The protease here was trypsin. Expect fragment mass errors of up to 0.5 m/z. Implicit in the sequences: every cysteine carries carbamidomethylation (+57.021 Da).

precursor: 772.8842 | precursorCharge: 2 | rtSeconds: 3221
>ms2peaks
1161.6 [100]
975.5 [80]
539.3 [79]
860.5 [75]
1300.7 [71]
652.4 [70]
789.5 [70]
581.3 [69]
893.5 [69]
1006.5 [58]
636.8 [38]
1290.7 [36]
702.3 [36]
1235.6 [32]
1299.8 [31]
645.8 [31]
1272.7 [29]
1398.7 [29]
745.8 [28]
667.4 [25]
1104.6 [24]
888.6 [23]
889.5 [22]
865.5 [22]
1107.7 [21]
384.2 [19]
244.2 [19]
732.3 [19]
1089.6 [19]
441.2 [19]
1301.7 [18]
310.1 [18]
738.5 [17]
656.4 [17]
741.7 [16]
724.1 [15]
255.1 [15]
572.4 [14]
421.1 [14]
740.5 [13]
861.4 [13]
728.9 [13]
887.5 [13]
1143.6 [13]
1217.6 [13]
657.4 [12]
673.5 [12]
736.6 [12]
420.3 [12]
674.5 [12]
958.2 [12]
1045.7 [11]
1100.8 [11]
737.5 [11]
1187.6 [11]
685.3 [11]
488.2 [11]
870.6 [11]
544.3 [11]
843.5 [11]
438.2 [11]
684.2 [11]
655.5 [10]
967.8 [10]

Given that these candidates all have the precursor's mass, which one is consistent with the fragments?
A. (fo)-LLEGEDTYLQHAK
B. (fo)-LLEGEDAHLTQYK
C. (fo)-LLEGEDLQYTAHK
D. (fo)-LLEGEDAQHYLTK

Option B: (fo)-LLEGEDAHLTQYK. Series b and y, matched ions: 14 for A, 23 for B, 15 for C and 15 for D.

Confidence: highly likely, 85%
Peaks accounted for:
y10 1161.6
y8 975.5
y4 539.3
y7 860.5
y5 652.4
y6 789.5
y10++ 581.3
b8 893.5
b9 1006.5
y11 1290.7
y12++ 702.3
b11 1235.6
y11++ 645.8
b12 1398.7
b6-H2O 667.4
y9 1104.6
a8 865.5
b10 1107.7
b3 384.2
b10-H2O 1089.6
b4 441.2
y2 310.1
b7-H2O 738.5
b2 255.1
y7 13C 861.4
y10-H2O 1143.6
b11-H2O 1217.6
y3-H2O 420.3
b6 685.3
y8++ 488.2
y7-NH3 843.5
y3 438.2